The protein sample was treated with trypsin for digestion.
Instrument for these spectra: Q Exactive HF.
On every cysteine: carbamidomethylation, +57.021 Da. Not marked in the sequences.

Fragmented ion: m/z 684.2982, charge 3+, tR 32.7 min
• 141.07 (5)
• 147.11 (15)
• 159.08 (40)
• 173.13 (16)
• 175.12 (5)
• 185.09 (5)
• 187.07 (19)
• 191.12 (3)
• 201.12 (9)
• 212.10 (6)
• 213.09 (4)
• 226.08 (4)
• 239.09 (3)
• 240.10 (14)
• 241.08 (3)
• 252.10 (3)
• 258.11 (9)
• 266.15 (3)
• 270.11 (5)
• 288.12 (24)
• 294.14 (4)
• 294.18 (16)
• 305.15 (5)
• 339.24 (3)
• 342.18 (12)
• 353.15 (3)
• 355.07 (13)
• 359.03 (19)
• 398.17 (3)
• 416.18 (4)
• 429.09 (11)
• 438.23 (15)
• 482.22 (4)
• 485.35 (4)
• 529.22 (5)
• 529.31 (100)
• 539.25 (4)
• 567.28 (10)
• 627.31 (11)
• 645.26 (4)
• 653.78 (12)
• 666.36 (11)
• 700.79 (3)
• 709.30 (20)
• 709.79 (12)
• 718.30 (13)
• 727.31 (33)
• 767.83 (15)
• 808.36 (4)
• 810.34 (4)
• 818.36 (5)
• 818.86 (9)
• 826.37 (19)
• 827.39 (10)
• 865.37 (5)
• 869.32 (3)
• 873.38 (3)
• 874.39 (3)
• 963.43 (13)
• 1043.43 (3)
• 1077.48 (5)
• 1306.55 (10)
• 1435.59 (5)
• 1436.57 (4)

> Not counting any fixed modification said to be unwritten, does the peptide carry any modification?
No, none.

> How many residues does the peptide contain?
Its length is 18 residues.

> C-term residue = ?
Residue: lysine (K).

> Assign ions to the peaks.
147.11 y1, 294.18 y2, 438.23 y4, 567.28 y5, 727.31 y6, 826.37 y7, 963.43 y8, 482.22 y8^2+, 1077.48 y9, 539.25 y9^2+, 1306.55 y11, 653.78 y11^2+, 1435.59 y12, 718.30 y12^2+, 767.83 y13^2+, 818.36 y14^2+, 159.08 b2, 288.12 b3, 416.18 b4, 709.30 y6-H2O, 808.36 y7-H2O, 645.26 y11-NH3^2+, 709.79 y12-NH3^2+, 873.38 y15-H2O^2+, 141.07 b2-H2O, 270.11 b3-H2O, 398.17 b4-H2O, 173.13 int(TV-CO), 187.07 int(GE), 201.12 int(TV), 240.10 int(EQ-H2O), 258.11 int(EQ)

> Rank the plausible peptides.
{"TGEQTVENDNHVCEGSFK": "99%"}

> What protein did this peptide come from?
C-type lectin domain-containing protein (DPMN_135401, A0A9D4FY22), residues 119 to 136.

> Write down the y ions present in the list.
y1, y2, y4, y5, y6, y7, y8, y9, y11, y12, y13 and y14.

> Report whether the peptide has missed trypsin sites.
None.

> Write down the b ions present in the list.
b2, b3 and b4.